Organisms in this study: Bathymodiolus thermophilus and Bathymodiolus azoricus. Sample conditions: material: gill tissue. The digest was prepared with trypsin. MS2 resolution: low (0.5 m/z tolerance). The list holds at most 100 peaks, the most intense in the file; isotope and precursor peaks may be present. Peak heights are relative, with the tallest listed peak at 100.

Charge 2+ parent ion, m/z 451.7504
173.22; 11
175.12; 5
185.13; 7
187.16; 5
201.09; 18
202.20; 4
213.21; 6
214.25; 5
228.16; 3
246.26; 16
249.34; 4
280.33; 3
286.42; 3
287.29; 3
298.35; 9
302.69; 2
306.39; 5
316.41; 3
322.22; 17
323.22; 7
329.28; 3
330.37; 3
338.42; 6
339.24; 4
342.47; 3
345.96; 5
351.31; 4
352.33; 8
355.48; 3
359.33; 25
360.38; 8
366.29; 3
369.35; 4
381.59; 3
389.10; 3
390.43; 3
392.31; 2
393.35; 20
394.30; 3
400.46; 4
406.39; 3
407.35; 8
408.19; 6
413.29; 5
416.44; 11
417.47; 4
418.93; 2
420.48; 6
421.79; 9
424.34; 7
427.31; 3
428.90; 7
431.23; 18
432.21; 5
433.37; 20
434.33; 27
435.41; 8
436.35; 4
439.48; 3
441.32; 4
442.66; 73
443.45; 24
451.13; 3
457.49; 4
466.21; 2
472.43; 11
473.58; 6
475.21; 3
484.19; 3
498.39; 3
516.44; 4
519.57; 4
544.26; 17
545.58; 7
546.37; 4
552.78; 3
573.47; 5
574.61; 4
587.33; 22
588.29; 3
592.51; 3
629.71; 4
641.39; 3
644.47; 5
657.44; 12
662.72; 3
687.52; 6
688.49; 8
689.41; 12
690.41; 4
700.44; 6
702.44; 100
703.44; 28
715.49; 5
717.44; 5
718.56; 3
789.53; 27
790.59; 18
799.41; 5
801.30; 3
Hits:
1. LSDDLLAR (confidence 0.99)
Elemental formula: C38H67N11O14
Calculated mass: 901.4869 Da
Mass error: -0.7 ppm
Cleavages seen: 7 of 7
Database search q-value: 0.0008
Measured neutral mass: 901.486 Da
Explained peaks:
a2	173.22
y1	175.12
b2	201.09
y2	246.26
b3-H2O	298.35
y3	359.33
y3 13C	360.38
b4	431.23
b4 13C	432.21
p-H2O++	442.66
y4	472.43
b5	544.26
y5	587.33
y5 13C	588.29
b6	657.44
y6	702.44
y6 13C	703.44
y7	789.53
y7 13C	790.59